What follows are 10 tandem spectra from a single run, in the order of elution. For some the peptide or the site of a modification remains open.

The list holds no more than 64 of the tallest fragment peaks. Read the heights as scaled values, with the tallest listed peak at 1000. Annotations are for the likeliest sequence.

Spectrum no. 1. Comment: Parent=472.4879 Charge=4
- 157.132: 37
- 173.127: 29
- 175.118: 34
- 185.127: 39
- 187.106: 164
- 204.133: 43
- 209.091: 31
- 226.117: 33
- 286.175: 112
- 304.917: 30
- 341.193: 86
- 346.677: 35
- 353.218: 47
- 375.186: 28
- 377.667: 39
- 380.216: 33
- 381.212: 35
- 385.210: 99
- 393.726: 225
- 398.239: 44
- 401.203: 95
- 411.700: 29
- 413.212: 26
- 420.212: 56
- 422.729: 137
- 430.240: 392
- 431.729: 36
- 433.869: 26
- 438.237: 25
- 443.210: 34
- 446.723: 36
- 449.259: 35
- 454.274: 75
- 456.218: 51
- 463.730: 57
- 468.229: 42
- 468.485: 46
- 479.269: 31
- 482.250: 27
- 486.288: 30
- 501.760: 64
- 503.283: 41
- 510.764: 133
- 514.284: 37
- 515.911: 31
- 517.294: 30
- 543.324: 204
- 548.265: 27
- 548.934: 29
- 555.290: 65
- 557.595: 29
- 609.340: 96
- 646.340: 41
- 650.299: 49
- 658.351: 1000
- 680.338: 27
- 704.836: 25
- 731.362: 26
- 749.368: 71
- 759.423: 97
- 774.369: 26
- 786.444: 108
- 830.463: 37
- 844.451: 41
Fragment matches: 187.106 (y2-NH3) | 204.133 (y2) | 226.117 (b2-NH3) | 341.193 (y3) | 346.677 (y6^2) | 375.186 (y7^2) | 377.667 (b6^2) | 422.729 (y8-H2O^2) | 431.729 (y8^2) | 456.218 (y4) | 468.229 (p-NH3^4) | 468.485 (p-NH3^4+i) | 479.269 (b4) | 482.250 (y9^2) | 501.760 (y10-H2O^2) | 510.764 (y10^2) | 515.911 (y14^3) | 548.934 (y15^3) | 555.290 (y5) | 704.836 (y13^2) | 731.362 (y7-H2O) | 749.368 (y7) | 844.451 (y8-H2O)
Putative IDs: {"NKVHC[+58.0055]NIGTIGHVDHGK": "highly likely"}
Species: [Clostridium] asparagiforme | Observed mass: 1885.922 Da

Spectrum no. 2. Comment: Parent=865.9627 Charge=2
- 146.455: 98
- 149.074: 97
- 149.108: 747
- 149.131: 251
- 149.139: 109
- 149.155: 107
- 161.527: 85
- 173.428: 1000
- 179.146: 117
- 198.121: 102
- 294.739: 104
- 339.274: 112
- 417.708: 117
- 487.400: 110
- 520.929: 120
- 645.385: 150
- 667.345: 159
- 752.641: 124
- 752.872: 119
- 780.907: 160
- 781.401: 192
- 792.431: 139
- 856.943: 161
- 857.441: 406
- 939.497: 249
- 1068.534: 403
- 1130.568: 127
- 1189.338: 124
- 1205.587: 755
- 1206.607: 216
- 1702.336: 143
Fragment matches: 645.385 (b6-H2O) | 667.345 (y12^2) | 780.907 (y14^2) | 781.401 (y14^2+i) | 792.431 (b7) | 856.943 (p-H2O^2) | 857.441 (p-NH3^2) | 939.497 (y9) | 1068.534 (y10) | 1205.587 (y11)
Putative IDs: {"GILNKHELYATGTTGR": "highly likely"}
PTMs: none | Backbone bonds with an ion: 5 of 15 | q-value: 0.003 | Species: [Clostridium] asparagiforme | Observed mass: 1729.911 Da

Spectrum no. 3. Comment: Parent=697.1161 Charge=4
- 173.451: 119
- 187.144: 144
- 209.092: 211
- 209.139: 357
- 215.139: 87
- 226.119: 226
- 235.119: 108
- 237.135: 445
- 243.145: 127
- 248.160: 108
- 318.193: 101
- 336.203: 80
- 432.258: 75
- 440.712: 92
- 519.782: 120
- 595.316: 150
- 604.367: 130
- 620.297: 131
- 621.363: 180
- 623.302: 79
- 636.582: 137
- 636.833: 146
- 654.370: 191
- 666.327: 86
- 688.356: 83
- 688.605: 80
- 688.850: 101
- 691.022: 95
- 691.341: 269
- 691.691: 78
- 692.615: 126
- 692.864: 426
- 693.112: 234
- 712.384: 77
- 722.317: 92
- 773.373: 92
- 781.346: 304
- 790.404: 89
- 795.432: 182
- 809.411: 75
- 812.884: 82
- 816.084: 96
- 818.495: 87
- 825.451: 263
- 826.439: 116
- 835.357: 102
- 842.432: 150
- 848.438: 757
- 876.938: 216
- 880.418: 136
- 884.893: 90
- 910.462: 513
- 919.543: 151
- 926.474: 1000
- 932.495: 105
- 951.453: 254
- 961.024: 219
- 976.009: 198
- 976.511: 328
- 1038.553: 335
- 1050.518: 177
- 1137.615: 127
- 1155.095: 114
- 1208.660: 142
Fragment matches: 226.119 (b2-NH3) | 243.145 (b2) | 248.160 (y2) | 604.367 (y6) | 621.363 (y12^2) | 636.582 (y24^4) | 636.833 (y24^4+i) | 692.615 (p-H2O^4) | 692.864 (p-NH3^4) | 693.112 (p-NH3^4+i) | 816.084 (y23^3) | 818.495 (y8) | 825.451 (y16^2) | 848.438 (y24^3) | 919.543 (y9) | 961.024 (y19^2) | 1155.095 (y22^2)
Putative IDs: {"NKPHC[+58.0055]NIGTIGHVDHGKTTLTAAITK": "highly likely"}
Observed mass: 2784.435 Da

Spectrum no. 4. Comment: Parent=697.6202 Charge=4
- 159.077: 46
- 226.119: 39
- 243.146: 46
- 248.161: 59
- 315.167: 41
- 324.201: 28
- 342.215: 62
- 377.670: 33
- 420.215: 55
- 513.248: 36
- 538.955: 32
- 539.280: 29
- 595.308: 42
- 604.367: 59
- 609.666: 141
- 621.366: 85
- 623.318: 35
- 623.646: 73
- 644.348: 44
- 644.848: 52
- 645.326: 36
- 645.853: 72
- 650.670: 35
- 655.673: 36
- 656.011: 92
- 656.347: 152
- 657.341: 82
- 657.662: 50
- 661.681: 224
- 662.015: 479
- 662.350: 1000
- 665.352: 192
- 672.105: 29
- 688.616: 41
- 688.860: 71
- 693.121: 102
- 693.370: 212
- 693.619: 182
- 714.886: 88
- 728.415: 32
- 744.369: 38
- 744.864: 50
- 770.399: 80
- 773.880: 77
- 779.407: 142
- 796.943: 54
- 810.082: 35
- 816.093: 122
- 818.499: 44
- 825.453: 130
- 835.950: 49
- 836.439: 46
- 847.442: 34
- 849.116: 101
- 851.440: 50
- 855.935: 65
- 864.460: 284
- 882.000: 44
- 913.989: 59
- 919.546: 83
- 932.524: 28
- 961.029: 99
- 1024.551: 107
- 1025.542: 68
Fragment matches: 226.119 (b2-NH3) | 243.146 (b2) | 248.161 (y2) | 324.201 (b3-H2O) | 342.215 (b3) | 377.670 (b6^2) | 513.248 (b9^2) | 604.367 (y6) | 621.366 (y12^2) | 623.646 (b17^3) | 693.121 (p-H2O^4) | 693.370 (p-NH3^4) | 693.619 (p-NH3^4+i) | 728.415 (y14^2) | 770.399 (y22^3) | 773.880 (b14^2) | 796.943 (y15^2) | 816.093 (y23^3) | 818.499 (y8) | 825.453 (y16^2) | 847.442 (b24^3) | 849.116 (y24^3) | 882.000 (y17^2) | 919.546 (y9) | 932.524 (y18^2) | 961.029 (y19^2)
Putative IDs: {"NKVHC[+58.0055]NIGTIGHVDHGKTTLTAAITK": "highly likely"}
Species: [Clostridium] asparagiforme | Observed mass: 2786.452 Da

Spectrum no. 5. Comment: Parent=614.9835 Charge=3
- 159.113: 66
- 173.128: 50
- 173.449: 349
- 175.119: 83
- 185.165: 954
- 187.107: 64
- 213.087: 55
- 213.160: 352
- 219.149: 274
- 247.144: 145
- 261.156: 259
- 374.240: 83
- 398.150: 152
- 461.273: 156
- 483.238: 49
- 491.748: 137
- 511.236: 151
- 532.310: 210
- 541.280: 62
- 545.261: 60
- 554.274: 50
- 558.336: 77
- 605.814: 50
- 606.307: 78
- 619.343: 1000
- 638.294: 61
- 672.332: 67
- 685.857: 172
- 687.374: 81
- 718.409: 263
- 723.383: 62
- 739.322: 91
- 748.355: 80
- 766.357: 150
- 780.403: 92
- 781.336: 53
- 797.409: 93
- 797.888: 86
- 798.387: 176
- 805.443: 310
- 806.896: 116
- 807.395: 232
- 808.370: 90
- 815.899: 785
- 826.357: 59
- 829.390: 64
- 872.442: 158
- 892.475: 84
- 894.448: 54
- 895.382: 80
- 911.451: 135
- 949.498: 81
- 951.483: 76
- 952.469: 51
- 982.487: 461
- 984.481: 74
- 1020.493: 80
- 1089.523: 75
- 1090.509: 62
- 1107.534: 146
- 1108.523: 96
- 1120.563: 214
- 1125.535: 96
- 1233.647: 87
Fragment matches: 185.165 (a2) | 187.107 (y2-NH3) | 213.160 (b2) | 261.156 (y3) | 374.240 (y4) | 398.150 (internal VC[+58.0055]H) | 461.273 (y5) | 511.236 (internal IVC[+58.0055]H) | 532.310 (y6) | 619.343 (y7) | 685.857 (y15^2) | 718.409 (y8) | 723.383 (b6) | 766.357 (y16^2) | 780.403 (b7) | 805.443 (y9) | 806.896 (y17-H2O^2) | 815.899 (y17^2) | 872.442 (y18^2) | 892.475 (y10) | 894.448 (b8) | 949.498 (y11) | 1020.493 (b10-H2O) | 1107.534 (b11-H2O) | 1120.563 (y13) | 1125.535 (b11) | 1233.647 (y14)
Putative IDs: {"VIVC[+58.0055]HLGNGSSVSASIGGK": "highly likely"}
Species: Enterocloster citroniae | Observed mass: 1841.929 Da

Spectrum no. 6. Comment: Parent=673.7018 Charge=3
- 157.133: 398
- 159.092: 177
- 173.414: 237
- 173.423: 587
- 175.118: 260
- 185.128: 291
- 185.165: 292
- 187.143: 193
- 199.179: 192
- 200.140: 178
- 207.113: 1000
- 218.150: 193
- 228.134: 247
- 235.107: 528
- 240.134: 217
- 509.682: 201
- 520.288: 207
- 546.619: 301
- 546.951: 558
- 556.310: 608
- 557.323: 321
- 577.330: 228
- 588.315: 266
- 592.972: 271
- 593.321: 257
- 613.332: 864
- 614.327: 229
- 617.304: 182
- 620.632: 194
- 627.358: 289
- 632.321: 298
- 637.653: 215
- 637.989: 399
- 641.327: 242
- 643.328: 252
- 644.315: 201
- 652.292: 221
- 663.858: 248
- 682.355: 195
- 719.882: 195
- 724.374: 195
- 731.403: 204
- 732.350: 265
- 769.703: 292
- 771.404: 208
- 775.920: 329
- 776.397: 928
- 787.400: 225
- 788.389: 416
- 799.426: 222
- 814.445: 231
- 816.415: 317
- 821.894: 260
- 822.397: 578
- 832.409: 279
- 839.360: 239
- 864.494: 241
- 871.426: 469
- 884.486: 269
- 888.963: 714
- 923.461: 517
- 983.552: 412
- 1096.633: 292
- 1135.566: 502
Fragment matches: 157.133 (a2) | 185.128 (b2) | 556.310 (y6) | 613.332 (y7) | 627.358 (b6) | 776.397 (y8) | 884.486 (b9) | 923.461 (y9) | 983.552 (b10) | 1096.633 (b11)
Putative IDs: {"AIQADKLGSVIFYGPPGTGK": "highly likely"}
PTMs: none | Backbone bonds with an ion: 8 of 19 | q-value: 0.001 | Observed mass: 2018.084 Da

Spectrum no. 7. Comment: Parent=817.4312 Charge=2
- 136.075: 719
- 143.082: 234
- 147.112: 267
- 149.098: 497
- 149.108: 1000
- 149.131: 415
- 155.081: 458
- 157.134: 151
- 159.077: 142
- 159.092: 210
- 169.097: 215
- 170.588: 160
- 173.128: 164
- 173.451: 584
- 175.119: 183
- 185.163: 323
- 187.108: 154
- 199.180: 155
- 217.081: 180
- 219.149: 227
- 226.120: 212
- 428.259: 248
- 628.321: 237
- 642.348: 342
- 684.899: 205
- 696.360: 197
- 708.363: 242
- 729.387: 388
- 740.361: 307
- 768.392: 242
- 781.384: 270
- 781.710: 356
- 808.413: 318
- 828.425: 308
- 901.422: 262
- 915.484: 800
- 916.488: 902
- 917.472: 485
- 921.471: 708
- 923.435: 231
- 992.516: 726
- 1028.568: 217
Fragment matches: 175.119 (y1) | 428.259 (b5) | 642.348 (b7) | 708.363 (y6) | 808.413 (p-H2O^2) | 921.471 (y9) | 992.516 (y10)
Putative IDs: {"VGLGTDVAGGVGESIFR": "more likely than not"}
Observed mass: 1632.848 Da

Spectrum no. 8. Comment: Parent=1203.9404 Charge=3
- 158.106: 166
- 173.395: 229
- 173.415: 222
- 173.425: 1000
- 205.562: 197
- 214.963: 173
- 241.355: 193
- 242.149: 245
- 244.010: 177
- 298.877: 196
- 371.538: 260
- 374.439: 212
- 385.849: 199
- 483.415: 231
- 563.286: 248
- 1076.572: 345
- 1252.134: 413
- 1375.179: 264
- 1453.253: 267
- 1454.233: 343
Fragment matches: 242.149 (b2) | 563.286 (y5) | 1076.572 (y11) | 1453.253 (y30^2)
Putative IDs: {"IQYGGSVSASSAPELFAQADIDGGLVGGASLKPDFGK": "about even"}
Observed mass: 3608.799 Da

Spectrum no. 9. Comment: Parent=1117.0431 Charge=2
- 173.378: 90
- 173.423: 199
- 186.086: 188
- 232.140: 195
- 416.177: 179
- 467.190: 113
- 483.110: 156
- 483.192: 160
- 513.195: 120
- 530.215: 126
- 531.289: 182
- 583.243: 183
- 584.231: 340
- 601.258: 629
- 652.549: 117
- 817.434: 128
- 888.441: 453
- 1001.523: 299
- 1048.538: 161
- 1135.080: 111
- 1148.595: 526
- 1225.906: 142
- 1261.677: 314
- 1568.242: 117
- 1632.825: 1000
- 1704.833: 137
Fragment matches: 186.086 (b2) | 232.140 (y2) | 416.177 (b4) | 513.195 (b5-NH3) | 530.215 (b5) | 531.289 (y5) | 583.243 (b6-H2O) | 584.231 (b6-NH3) | 601.258 (b6) | 888.441 (y8) | 1001.523 (y9) | 1148.595 (y10) | 1261.677 (y11) | 1632.825 (y14)
Putative IDs: {"NATENAPC[+58.0055]IIFIDEIDAIGR": "highly likely"}
Observed mass: 2232.072 Da

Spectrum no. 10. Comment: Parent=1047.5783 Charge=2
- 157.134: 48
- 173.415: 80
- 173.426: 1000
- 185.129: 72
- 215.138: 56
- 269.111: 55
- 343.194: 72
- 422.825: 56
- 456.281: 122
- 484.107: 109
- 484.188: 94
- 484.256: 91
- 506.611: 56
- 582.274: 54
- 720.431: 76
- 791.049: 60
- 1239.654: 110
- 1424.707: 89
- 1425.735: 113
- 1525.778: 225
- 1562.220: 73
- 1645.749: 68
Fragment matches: 157.134 (a2) | 185.129 (b2) | 456.281 (b5) | 720.431 (y6) | 1239.654 (y11) | 1525.778 (y14)
Putative IDs: {"ALITGITGQDGSFLAEFLLK": "highly likely"}
PTMs: none | Backbone bonds with an ion: 5 of 19 | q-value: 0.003 | Species: [Clostridium] asparagiforme | Observed mass: 2093.142 Da

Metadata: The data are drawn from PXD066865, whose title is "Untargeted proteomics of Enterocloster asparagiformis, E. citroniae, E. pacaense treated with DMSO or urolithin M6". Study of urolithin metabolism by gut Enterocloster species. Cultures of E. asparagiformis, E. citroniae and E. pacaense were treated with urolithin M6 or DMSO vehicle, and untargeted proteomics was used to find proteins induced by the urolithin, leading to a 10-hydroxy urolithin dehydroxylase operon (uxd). The sample: material: cell lysate; treatment: vehicle (DMSO); time: 4 h. Digest: trypsin. Note that the instrument was Orbitrap Fusion.